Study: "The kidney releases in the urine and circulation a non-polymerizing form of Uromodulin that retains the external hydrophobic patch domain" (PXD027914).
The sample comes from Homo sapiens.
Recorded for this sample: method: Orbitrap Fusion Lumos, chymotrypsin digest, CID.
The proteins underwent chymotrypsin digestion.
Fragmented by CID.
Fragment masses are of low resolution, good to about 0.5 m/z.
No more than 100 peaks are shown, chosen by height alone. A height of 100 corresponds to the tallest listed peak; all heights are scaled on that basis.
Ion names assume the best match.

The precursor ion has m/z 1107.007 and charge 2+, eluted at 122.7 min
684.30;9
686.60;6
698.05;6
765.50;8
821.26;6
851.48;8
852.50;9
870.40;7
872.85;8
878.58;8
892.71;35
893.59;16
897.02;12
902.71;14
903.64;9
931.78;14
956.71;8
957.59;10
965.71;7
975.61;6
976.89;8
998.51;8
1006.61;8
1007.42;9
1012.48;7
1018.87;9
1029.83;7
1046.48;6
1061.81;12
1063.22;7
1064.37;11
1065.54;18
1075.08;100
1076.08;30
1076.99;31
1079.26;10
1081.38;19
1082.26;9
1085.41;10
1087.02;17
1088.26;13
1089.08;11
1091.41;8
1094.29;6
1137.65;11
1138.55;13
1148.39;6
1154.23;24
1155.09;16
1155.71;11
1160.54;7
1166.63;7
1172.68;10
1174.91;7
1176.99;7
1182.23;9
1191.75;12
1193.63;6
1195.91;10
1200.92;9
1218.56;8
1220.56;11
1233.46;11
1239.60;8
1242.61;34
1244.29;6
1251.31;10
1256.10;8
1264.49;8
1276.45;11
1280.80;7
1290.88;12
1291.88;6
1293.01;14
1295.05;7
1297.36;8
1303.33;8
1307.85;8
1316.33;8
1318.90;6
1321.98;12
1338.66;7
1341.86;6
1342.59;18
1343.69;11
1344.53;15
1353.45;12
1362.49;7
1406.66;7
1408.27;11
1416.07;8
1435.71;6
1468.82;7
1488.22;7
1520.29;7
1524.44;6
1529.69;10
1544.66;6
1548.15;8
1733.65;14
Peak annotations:
684.30,y6
851.48,b8-18
870.40,y7
892.71,b16-18^2+
956.71,b9
1085.41,b10
1344.53,y11
1529.69,b13
1544.66,y13
Putative IDs:
- FAHSILTVSEEEWNTGETY	85%
Chemical formula: C99H141N23O35 | Calculated monoisotopic mass: 2211.9960 Da | Explained intensity: 10% | Backbone bonds with an ion: 6 of 18 | Neutral mass: 2211.999 Da | Order not shown by the fragments: F1-L6, T7-V8, N14-Y19